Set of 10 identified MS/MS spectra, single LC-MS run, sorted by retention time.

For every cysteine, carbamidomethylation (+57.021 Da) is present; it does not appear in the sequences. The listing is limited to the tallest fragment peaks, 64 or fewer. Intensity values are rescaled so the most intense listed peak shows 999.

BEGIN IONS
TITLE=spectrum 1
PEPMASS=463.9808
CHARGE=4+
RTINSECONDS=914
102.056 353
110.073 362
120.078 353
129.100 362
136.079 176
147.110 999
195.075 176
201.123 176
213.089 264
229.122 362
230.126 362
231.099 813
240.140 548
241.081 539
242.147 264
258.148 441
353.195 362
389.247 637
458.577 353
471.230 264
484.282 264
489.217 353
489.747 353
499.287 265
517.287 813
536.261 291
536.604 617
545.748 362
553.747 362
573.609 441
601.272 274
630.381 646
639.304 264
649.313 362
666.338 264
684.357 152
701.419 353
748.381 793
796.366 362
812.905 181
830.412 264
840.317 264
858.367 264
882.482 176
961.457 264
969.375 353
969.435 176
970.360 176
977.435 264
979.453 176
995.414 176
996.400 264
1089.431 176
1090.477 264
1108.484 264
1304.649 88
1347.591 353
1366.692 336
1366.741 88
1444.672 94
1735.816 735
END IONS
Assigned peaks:
* 147.11 = y1
* 630.38 = y5
* 1366.69 = y11
* 748.38 = y12++
* 812.91 = y13++
* 229.12 = b2
* 258.15 = y2-H2O
* 499.29 = y4-H2O
* 1735.82 = y14-H2O
* 201.12 = a2
* 471.23 = internal ERAN
* 102.06 = immonium E
* 110.07 = immonium H
Rank 1: VEEEEERANHLQLEK
How sure: probable
Mass error: -1.2 ppm
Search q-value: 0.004

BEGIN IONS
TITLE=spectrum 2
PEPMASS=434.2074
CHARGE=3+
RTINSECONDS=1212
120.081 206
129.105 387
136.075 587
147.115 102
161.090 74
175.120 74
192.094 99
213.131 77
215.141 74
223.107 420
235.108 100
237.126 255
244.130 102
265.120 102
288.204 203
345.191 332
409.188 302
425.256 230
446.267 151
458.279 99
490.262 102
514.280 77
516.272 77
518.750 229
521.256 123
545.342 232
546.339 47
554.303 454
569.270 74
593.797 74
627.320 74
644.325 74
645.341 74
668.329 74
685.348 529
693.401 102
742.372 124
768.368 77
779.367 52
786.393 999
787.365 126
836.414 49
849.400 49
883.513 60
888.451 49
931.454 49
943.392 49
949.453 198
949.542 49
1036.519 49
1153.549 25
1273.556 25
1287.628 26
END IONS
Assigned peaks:
* 175.12 = y1
* 288.20 = y2
* 425.26 = y3
* 213.13 = y3++
* 554.30 = y4
* 685.35 = y5
* 786.39 = y6
* 949.45 = y7
* 518.75 = y8++
* 569.27 = y9++
* 265.12 = b2
* 668.33 = y5-NH3
* 768.37 = y6-H2O
* 931.45 = y7-H2O
* 237.13 = a2
* 136.08 = immonium Y
Rank 1: YTSYTMEHLR
How sure: probable
Mass error: +6.6 ppm
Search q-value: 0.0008

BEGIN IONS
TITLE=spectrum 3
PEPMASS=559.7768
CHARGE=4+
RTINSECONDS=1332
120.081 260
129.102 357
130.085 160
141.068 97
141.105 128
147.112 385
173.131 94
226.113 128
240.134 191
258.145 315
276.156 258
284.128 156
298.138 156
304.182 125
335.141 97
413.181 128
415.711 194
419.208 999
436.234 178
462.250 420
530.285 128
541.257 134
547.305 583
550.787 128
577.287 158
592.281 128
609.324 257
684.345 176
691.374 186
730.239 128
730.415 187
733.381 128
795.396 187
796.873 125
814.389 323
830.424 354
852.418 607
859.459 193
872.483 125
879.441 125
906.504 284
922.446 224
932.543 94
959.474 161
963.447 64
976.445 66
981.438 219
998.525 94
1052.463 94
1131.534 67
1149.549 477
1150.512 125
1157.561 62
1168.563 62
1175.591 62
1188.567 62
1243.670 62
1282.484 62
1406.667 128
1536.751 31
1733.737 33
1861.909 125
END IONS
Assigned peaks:
* 147.11 = y1
* 276.16 = y2
* 462.25 = y4
* 609.32 = y5
* 795.40 = y7
* 852.42 = y8
* 981.44 = y9
* 1149.55 = y11
* 1406.67 = y13
* 796.87 = y15++
* 304.18 = b2
* 419.21 = b3
* 547.31 = b4
* 830.42 = b7
* 415.71 = b7++
* 959.47 = b8
* 814.39 = b15++
* 592.28 = b16+++
* 1861.91 = b17
* 129.10 = y1-H2O
* 130.09 = y1-NH3
* 258.15 = y2-H2O
* 963.45 = y9-H2O
* 1131.53 = y11-H2O
* 684.35 = b12-NH3++
* 922.45 = b17-H2O++
* 298.14 = internal PAE
* 120.08 = immonium F
Rank 1: RFDKPADEKPAEGGEFSVEK
How sure: secure
Mass error: -1.2 ppm
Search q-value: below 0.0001

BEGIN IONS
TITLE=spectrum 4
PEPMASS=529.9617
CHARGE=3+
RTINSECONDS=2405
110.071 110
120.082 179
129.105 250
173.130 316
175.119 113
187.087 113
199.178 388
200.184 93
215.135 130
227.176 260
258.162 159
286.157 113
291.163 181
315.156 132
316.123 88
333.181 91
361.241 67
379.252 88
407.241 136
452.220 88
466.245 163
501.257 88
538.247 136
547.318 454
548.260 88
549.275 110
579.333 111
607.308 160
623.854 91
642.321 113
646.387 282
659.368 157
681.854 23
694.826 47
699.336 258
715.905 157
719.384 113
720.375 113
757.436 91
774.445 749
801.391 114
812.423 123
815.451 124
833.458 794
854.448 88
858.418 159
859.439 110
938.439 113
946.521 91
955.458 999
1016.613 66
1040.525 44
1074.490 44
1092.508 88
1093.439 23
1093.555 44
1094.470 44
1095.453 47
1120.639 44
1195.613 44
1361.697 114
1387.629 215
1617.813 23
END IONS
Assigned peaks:
* 175.12 = y1
* 801.39 = y6
* 858.42 = y7
* 955.46 = y8
* 1361.70 = y12
* 227.18 = b2
* 938.44 = y8-NH3
* 538.25 = y9-NH3++
* 199.18 = a2
* 407.24 = internal GVIH
* 110.07 = immonium H
Rank 1: LIGVIHPGYYQTAR
How sure: probable
Mass error: +4.0 ppm
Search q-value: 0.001

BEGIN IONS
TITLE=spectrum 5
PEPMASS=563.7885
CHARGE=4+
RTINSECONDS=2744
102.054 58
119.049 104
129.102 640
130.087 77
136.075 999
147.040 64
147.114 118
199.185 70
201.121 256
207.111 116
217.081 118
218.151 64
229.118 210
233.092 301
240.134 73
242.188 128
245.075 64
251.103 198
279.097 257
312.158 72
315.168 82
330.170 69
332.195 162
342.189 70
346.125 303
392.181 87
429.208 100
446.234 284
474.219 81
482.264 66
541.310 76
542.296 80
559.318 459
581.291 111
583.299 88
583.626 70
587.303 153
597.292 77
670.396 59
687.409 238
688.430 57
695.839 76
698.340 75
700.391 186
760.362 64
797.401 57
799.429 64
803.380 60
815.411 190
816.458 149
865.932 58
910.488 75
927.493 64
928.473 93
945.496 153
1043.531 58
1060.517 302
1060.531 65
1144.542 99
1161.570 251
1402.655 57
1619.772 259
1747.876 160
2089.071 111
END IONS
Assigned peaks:
* 147.11 = y1
* 218.15 = y2
* 332.20 = y3
* 446.23 = y4
* 559.32 = y5
* 687.41 = y6
* 816.46 = y7
* 945.50 = y8
* 1060.53 = y9
* 1161.57 = y10
* 581.29 = y10++
* 1619.77 = y14
* 1747.88 = y15
* 583.30 = y15+++
* 2089.07 = y18
* 279.10 = b2
* 392.18 = b3
* 129.10 = y1-H2O
* 130.09 = y1-NH3
* 201.12 = y2-NH3
* 315.17 = y3-NH3
* 429.21 = y4-NH3
* 542.30 = y5-NH3
* 670.40 = y6-NH3
* 799.43 = y7-NH3
* 927.49 = y8-H2O
* 928.47 = y8-NH3
* 1144.54 = y10-NH3
* 865.93 = y15-NH3++
* 251.10 = a2
* 217.08 = internal TD
* 229.12 = internal DL
* 242.19 = internal LK
* 245.08 = internal ED
* 346.13 = internal TED
* 474.22 = internal KTED
* 102.05 = immonium E
* 136.08 = immonium Y
Rank 1: YDLLKTEDLTDEEKLNNAK
How sure: secure
Mass error: +1.3 ppm
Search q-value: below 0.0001

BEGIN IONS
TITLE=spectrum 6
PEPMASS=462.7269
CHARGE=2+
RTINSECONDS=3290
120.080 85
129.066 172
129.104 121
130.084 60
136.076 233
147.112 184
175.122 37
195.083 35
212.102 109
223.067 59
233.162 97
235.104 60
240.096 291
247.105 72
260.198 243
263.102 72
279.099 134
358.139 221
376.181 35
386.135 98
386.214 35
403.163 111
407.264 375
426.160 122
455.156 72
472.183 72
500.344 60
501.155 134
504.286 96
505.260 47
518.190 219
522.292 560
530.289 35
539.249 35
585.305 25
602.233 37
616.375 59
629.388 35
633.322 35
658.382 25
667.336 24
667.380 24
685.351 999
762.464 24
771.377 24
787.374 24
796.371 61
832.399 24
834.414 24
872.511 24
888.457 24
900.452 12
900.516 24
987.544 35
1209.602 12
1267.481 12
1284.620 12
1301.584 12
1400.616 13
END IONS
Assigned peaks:
* 147.11 = y1
* 260.20 = y2
* 407.26 = y3
* 522.29 = y4
* 685.35 = y5
* 240.10 = b2
* 403.16 = b3
* 518.19 = b4
* 130.08 = y1-NH3
* 504.29 = y4-H2O
* 505.26 = y4-NH3
* 667.34 = y5-H2O
* 223.07 = b2-NH3
* 386.14 = b3-NH3
* 501.16 = b4-NH3
* 212.10 = a2
* 263.10 = internal DF
* 279.10 = internal YD
* 539.25 = internal YDFL
* 120.08 = immonium F
* 136.08 = immonium Y
Rank 1: [Gln->pyro-Glu]-QQYDFLK
How sure: secure
Mass error: +0.4 ppm
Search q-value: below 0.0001

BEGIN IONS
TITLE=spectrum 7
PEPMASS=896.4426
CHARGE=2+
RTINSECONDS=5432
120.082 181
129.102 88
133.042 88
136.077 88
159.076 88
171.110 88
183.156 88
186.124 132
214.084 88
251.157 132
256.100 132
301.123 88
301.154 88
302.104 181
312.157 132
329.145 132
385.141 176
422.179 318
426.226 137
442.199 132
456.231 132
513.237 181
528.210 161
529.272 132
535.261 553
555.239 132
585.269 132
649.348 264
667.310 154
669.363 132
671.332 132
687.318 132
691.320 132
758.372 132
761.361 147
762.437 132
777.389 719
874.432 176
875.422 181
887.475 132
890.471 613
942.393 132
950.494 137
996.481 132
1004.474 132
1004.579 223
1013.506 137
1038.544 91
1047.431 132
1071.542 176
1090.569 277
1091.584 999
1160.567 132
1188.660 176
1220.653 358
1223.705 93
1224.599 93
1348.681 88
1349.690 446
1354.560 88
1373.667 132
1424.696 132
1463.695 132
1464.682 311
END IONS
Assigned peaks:
* 422.18 = y3
* 535.26 = y4
* 777.39 = y6
* 890.47 = y7
* 1348.68 = y11
* 1463.70 = y12
* 171.11 = b2
* 555.24 = b6-H2O
* 133.04 = immonium C(cam)
Rank 1: GLGTDEESLIEILCSR
How sure: probable
Mass error: -0.8 ppm
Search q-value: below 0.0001

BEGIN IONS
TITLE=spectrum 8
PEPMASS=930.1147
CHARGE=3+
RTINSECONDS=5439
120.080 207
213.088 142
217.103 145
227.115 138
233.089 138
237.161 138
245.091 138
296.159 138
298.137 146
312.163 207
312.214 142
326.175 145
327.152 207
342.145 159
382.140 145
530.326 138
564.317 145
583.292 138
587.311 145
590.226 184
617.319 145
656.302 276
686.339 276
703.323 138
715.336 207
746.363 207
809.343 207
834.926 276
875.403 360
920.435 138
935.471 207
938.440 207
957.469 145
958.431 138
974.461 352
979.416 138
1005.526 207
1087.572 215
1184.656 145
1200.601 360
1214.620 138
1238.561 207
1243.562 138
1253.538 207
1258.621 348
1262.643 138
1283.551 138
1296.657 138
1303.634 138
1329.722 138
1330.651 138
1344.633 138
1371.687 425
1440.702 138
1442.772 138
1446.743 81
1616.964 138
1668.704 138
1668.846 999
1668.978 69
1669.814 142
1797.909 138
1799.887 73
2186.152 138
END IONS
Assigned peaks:
* 746.36 = y6
* 875.40 = y7
* 974.46 = y8
* 1087.57 = y9
* 1258.62 = y11
* 1371.69 = y12
* 1668.85 = y15
* 834.93 = y15++
* 1797.91 = y16
* 1200.60 = y22++
* 656.30 = b6
* 120.08 = immonium F
Rank 1: ICDPGLTSFEPEALGNLVEGTEFHR
How sure: probable
Mass error: +1.7 ppm
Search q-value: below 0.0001

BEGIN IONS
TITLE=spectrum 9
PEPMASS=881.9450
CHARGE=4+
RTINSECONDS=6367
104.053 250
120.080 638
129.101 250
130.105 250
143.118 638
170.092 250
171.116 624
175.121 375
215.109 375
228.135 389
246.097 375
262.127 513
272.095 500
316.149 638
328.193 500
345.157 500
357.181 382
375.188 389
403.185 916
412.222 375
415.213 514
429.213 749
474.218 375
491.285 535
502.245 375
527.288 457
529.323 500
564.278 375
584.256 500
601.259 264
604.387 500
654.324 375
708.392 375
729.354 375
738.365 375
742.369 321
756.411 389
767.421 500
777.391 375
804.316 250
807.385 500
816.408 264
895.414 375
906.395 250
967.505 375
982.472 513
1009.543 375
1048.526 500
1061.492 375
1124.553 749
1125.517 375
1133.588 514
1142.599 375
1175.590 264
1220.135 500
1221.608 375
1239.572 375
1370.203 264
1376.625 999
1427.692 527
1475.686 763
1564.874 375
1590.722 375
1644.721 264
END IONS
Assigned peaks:
* 491.29 = y5
* 767.42 = y7
* 1009.54 = y9
* 1124.55 = y10
* 1239.57 = y11
* 1376.63 = y12
* 1475.69 = y13
* 738.37 = y13++
* 1590.72 = y14
* 1048.53 = y18++
* 1370.20 = y25++
* 171.12 = b2
* 129.10 = y1-H2O
* 729.35 = y13-H2O++
* 143.12 = a2
* 1175.59 = p+++
* 228.14 = internal GIG
* 316.15 = internal SDL
* 345.16 = internal VNM
* 403.19 = internal SSDL
* 104.05 = immonium M
Rank 1: VASSDLVNMGIGVVSYTLKDVHDDQNYLSSLGK
How sure: probable
Mass error: +0.1 ppm
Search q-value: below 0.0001

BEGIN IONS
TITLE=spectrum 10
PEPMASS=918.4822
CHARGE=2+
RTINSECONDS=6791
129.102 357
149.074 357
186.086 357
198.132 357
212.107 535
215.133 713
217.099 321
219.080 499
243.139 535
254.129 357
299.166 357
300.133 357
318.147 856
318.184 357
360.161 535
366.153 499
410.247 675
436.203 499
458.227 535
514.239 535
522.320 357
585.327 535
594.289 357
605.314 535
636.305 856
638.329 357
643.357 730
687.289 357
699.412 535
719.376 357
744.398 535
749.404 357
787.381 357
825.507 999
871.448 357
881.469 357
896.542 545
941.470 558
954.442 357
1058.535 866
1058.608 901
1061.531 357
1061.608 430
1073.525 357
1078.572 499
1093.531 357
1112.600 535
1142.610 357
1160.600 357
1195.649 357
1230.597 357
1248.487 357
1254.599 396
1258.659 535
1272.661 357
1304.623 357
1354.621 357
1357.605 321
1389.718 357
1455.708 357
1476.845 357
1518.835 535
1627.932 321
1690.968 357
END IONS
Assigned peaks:
* 699.41 = y5
* 1058.54 = y8
* 1258.66 = y10
* 1518.84 = y12
* 219.08 = b2
* 318.15 = b3
* 129.10 = y1-H2O
* 300.13 = b3-H2O
Rank 1: M[Oxidation]AVLFSIPFDYLLYK
How sure: probable
Mass error: -4.4 ppm
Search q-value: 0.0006

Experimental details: The sample comes from Cyprinus carpio. The study examines how common carp skin mucus proteins change after exposure to the ciliate parasite Ichthyophthirius multifiliis. Fish were exposed by cohabitation with naturally infected gourami, and their skin mucus was sampled at 1 and 9 days post-exposure, alongside non-exposed controls (3 fish per group). Sample details: material: skin mucus; treatment: Ichthyophthirius multifiliis exposure by cohabitation; time: 1 day post-exposure; group: exposed 1 day. Protein digestion was performed with trypsin. Instrument | TripleTOF 5600.